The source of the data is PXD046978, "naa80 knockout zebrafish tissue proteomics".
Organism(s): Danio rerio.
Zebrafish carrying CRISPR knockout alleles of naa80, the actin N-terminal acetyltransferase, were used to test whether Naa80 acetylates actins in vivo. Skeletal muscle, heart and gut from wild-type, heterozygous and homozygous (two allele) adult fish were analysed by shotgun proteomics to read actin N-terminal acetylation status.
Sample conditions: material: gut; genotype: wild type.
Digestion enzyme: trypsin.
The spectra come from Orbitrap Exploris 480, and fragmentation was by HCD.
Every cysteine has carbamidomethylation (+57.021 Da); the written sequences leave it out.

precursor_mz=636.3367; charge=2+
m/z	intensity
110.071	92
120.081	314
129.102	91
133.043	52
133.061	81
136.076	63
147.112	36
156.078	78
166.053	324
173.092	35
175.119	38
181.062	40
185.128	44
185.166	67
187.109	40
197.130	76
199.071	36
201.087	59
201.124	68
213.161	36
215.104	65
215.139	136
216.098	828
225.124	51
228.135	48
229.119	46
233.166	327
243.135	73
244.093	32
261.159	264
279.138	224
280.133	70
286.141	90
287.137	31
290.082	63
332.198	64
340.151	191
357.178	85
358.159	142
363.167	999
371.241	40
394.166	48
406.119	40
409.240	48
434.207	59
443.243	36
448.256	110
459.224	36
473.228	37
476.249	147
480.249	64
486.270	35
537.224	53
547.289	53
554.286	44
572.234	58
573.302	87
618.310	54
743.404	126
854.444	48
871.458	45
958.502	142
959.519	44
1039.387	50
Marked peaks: y1 = 175.119, y3 = 371.241, y4 = 486.270, y5 = 573.302, y7 = 743.404, y8 = 871.458, y9 = 958.502, b2 = 201.087, y8-NH3 = 854.444, a2 = 173.092
Top hit: EALSQGISDVPR, probability 90%
Mods: none
Theoretical neutral mass: 1270.6517 Da
Precursor error: +5.6 ppm
Bond coverage: 8 of 11
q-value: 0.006
From protein: Canalicular multispecific organic anion transporter 1 (abcc2, F1DB26)
Neutral mass: 1270.659 Da
Residues the ladder does not order: E1-A2, G6-I7, V10-P11